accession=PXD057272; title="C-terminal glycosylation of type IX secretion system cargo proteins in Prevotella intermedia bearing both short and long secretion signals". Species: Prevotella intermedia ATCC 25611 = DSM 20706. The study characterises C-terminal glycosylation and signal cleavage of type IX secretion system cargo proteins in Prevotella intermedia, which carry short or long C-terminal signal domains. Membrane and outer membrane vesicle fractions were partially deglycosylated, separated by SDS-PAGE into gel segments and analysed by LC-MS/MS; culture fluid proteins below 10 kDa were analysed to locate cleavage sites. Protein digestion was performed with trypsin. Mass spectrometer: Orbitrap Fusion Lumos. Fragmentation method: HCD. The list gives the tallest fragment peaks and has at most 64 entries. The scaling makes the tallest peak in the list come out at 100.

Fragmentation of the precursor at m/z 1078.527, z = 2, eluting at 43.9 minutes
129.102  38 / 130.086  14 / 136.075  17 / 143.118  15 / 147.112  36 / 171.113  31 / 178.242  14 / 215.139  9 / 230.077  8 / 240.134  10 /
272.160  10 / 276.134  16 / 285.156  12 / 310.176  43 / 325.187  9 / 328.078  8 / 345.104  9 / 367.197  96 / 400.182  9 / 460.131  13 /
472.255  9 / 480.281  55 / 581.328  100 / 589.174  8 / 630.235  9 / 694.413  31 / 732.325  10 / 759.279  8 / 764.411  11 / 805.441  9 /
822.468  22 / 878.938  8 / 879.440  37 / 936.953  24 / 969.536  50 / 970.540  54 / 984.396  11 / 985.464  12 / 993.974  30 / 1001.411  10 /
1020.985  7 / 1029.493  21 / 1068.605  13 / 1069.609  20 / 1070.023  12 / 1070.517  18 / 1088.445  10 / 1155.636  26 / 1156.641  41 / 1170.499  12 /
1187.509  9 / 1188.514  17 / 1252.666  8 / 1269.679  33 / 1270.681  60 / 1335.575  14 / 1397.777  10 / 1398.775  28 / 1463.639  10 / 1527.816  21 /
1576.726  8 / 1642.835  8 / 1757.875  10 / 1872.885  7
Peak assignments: {"y1 +K": 147.112, "y2 +Y": 310.176, "y3 +G": 367.197, "y4 +L": 480.281, "y5 +T": 581.328, "y6 +I": 694.413, "y7 +Q": 822.468, "y8 +F": 969.536, "y9 +V": 1068.605, "y10 +S": 1155.636, "y11 +N": 1269.679, "y12 +K": 1397.777, "y15^2 +DDE": 878.938, "b2 +VA": 171.113, "b3 +N": 285.156, "b4 +D": 400.182, "b6 +DD": 630.235, "b7 +E": 759.279, "b9 +KN": 1001.411, "b10 +S": 1088.445, "b11 +V": 1187.509, "y1-18": 129.102, "y1-17": 130.086, "y7-17": 805.441, "b9-17": 984.396, "b11-17": 1170.499, "a2": 143.118, "parent-17^2": 1070.023, "int(IT)": 215.139, "int(ND)": 230.077, "int(TLG)": 272.160, "int(FQ)": 276.134, "int(NDD)": 345.104, "int(NDDD)": 460.131, "imm Y": 136.075, "y8 isotope": 970.540, "parent-17^2 isotope": 1070.517}
Best hit: VANDDDEKNSVFQITLGYK (very strong, 99%)
Molecular formula: C94H146N24O34; Share of listed intensity explained: 66%; Bonds covered: 16 of 18; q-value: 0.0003; Neutral mass: 2155.039 Da; Order not shown by the fragments: V1-A2